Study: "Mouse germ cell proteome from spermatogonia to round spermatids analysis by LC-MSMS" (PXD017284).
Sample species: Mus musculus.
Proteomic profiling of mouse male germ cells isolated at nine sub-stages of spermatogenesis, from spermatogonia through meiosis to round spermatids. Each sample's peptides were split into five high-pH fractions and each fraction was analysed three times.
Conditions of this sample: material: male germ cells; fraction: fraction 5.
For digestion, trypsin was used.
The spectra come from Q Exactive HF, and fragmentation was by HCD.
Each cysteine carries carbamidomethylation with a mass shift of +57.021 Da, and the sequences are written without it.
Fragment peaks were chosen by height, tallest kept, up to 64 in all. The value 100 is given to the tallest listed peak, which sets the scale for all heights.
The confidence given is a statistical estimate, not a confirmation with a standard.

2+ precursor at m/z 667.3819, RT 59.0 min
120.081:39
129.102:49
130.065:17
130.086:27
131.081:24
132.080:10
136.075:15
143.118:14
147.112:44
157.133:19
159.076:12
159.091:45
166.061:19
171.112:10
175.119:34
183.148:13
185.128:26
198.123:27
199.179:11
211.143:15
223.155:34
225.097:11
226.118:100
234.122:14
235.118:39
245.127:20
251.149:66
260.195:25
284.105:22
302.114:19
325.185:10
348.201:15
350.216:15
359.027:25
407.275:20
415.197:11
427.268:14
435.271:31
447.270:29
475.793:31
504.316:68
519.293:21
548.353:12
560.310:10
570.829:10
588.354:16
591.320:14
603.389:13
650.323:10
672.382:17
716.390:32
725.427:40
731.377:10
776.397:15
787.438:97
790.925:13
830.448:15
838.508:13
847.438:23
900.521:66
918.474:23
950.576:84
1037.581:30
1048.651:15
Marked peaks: F immonium at 120.08, y1-H2O at 129.10, y1-NH3 at 130.09, a2 at 131.08, y1 at 147.11, b2 at 159.08, y2 at 260.20, internal PHL at 348.20, internal HLV at 350.22, y7++ at 427.27, internal PHLV at 447.27, y8++ at 475.79, y4 at 504.32, y10++ at 588.35, y5 at 603.39, internal PQPHLV at 672.38, b7 at 731.38, b8 at 830.45, y8 at 950.58
Sequence: SAPQPHLVPFLK 99%
Modified residues: none; Calculated monoisotopic mass: 1332.7554 Da; Explained intensity: 33%; Bonds covered: 7 of 11; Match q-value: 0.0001; From protein: Transcription initiation factor TFIID subunit 4B (Taf4b, G5E8Z2); Location: 312-323; Order taken from the database: S1-A2, P3-Q4, H6-L7, P9-F10
Apparently also in the isolation window: ALIHLAGVSLGQR (2+), giving y1 at 175.12, b2 at 185.13, b4 at 435.27, b5 at 548.35, y5 at 560.31, y8 at 787.44, y9 at 900.52, y10 at 1037.58